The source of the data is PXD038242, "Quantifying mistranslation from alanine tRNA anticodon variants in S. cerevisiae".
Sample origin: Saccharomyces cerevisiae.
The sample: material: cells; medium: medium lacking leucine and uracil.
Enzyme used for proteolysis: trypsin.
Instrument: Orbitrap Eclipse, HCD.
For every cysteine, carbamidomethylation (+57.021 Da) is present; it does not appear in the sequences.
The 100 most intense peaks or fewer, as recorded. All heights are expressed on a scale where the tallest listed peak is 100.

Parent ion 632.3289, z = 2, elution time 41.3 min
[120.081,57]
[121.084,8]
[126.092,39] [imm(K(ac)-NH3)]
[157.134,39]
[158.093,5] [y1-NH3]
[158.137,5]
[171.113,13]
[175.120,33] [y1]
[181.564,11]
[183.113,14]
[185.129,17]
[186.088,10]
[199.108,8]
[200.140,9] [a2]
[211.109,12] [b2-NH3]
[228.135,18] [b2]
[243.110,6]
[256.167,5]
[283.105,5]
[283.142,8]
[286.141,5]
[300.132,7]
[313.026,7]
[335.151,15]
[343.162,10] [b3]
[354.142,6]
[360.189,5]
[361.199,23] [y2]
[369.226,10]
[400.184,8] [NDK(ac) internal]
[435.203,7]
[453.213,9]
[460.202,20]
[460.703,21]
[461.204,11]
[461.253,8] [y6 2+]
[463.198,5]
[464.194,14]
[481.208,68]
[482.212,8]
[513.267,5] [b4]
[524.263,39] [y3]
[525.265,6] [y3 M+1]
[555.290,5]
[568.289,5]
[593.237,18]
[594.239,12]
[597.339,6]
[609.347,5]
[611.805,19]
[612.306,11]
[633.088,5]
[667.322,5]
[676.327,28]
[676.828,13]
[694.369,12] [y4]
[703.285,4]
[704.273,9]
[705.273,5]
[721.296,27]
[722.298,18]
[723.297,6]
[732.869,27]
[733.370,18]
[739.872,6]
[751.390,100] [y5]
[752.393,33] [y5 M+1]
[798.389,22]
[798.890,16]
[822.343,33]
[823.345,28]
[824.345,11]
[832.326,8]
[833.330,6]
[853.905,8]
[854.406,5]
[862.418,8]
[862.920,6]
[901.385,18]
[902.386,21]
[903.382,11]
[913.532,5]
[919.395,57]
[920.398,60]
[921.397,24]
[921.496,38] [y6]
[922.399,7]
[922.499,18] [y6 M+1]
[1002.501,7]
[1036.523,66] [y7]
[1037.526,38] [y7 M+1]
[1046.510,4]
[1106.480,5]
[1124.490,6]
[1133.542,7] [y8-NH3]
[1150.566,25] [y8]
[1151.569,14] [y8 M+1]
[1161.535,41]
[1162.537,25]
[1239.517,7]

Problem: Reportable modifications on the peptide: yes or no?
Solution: Yes. Modification list: acetylation on K4 and acetylation on K6.

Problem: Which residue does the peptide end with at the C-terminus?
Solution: R, that is, arginine.

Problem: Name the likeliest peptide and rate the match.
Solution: LNDK(ac)GK(ac)YWR
Certainty: 90%
Lower-ranked matches: none close

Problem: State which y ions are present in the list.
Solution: y1, y2, y3, y4, y5, y6, y7 and y8.

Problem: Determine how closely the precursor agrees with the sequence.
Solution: By calculation the m/z is 632.3277, which means an error of +2.0 ppm.

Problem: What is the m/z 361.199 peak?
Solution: What appears at m/z 361.199 is y2, namely the last 2 residues (WR), charge 1+.